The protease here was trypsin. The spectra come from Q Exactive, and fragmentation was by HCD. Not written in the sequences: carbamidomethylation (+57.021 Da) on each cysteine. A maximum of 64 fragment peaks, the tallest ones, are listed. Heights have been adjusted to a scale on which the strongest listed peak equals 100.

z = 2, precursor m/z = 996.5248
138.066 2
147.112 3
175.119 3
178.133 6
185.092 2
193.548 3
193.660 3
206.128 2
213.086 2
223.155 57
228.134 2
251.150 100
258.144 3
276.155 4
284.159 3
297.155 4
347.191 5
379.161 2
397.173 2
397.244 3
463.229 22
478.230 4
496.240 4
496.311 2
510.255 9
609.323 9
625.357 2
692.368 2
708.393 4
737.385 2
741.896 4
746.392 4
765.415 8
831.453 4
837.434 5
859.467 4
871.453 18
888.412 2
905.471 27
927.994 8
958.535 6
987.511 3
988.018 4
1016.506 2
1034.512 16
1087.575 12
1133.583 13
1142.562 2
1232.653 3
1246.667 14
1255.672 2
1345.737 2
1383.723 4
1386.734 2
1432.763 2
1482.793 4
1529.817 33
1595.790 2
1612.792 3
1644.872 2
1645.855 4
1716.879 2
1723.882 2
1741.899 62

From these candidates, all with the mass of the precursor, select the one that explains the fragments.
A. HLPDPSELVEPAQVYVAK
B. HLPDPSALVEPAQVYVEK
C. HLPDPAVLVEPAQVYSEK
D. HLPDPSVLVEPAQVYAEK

Final answer: D, HLPDPSVLVEPAQVYAEK. In terms of matched b and y ions, the counts are 11 for A, 13 for B, 12 for C and 29 for D.

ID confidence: 0.99
Peak identities: b2 251.150; y16 1741.899; a2 223.155; y14 1529.817; y8 905.471; b4 463.229; y16^2+ 871.453; y9 1034.512; y11 1246.667; y10 1133.583; b10 1087.575; y5 609.323; y4 510.255; y17^2+ 927.994; y14^2+ 765.415; b9 958.535; y3 347.191; b14 1482.793; b8 859.467; internal PDPSV 496.240; b13 1383.723; b14^2+ 741.896; internal PAQ 297.155; b15 1645.855; prec-NH3^2+ 988.018; y2 276.155; y1 147.112; internal PSVL 397.244; y2-H2O 258.144; internal PSV 284.159; prec-H2O^2+ 987.511; y12 1345.737; internal PD 213.086; b16 1716.879; internal PSVLV 496.311; internal QV 228.134; b13^2+ 692.368; internal PSVLVE 625.357; y6 737.385; y9-H2O 1016.506; y13 1432.763; internal PS 185.092; b12 1255.672; internal PDPS 397.173; y16-H2O 1723.882